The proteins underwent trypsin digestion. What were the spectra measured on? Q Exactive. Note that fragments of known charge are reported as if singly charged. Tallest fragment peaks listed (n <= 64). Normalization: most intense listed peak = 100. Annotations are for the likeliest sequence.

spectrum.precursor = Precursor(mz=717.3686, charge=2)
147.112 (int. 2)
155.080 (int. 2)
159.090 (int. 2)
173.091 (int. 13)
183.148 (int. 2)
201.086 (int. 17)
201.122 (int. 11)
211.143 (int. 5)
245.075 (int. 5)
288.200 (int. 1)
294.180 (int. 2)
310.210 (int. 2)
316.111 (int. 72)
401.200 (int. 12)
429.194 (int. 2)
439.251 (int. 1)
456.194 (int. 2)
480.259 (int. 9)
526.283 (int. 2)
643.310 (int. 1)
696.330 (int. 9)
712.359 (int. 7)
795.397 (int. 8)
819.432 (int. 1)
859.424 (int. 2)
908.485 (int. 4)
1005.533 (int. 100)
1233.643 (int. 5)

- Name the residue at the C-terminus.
  Lysine, i.e. K.

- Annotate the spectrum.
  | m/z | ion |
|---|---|
| 147.112 | y1 |
| 159.090 | Imm-W |
| 173.091 | a2 |
| 183.148 | internal-IP-CO |
| 201.086 | b2 |
| 211.143 | internal-IP |
| 245.075 | internal-ED |
| 294.180 | y2 |
| 310.210 | internal-PLV |
| 316.111 | b3 |
| 401.200 | a4 |
| 429.194 | b4 |
| 439.251 | internal-DIPL |
| 480.259 | y3 |
| 526.283 | internal-PLVSE |
| 696.330 | y5 |
| 712.359 | internal-PLVSEW |
| 795.397 | y6 |
| 908.485 | y7 |
| 1005.533 | y8 |
| 1233.643 | y10 |

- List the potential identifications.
  AEDIPLVSEWFK, 99%

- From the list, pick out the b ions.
  b2, b3 and b4.

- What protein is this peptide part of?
  Pre-mRNA-processing-splicing factor 8A (PRP8A, Q9SSD2), residues 444 to 455; the same sequence is also encoded elsewhere (other genes: 2).